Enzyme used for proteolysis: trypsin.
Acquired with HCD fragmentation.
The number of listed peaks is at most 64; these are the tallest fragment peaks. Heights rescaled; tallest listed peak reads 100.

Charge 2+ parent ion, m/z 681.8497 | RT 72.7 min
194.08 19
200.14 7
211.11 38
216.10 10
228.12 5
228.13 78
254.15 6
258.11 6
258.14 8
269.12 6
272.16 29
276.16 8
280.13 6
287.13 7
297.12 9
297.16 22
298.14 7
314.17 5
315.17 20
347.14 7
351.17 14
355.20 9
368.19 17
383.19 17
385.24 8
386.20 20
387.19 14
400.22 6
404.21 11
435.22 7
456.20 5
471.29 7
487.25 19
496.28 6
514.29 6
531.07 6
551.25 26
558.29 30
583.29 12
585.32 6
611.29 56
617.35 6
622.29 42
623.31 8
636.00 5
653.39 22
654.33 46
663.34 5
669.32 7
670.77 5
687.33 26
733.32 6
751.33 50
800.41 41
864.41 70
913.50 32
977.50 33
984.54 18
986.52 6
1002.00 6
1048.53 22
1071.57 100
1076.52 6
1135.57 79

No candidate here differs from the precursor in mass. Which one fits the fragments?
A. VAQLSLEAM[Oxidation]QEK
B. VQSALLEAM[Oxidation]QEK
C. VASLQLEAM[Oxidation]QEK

Pick B, VQSALLEAM[Oxidation]QEK. b and y ions with a match: 6 for A, 12 for B and 7 for C.

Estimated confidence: 99%
Matched peaks: y10-CH4SO (1071.57), y10 (1135.57), b2 (228.13), y7 (864.41), y6 (751.33), y5 (622.29), y7-CH4SO (800.41), b2-NH3 (211.11), y8 (977.50), y8-CH4SO (913.50), y5-CH4SO (558.29), SAL internal (272.16), y4 (551.25), y6-CH4SO (687.33), y9 (1048.53), b3-H2O (297.16), b3 (315.17), b4 (386.20), y4-CH4SO (487.25), y9-CH4SO (984.54), b4-H2O (368.19), y3-NH3 (387.19), y3 (404.21), QS internal (216.10), y2-H2O (258.14), y2 (276.16), SALL internal (385.24), y11-H2O²⁺ (623.31), AM[Oxidation]Q internal (347.14), b3-NH3 (298.14), QSA internal (287.13), a2 (200.14), QSA-H2O internal (269.12), y6-H2O (733.32), QE internal (258.11), QSAL internal (400.22), SAL-H2O internal (254.15), LEA internal (314.17)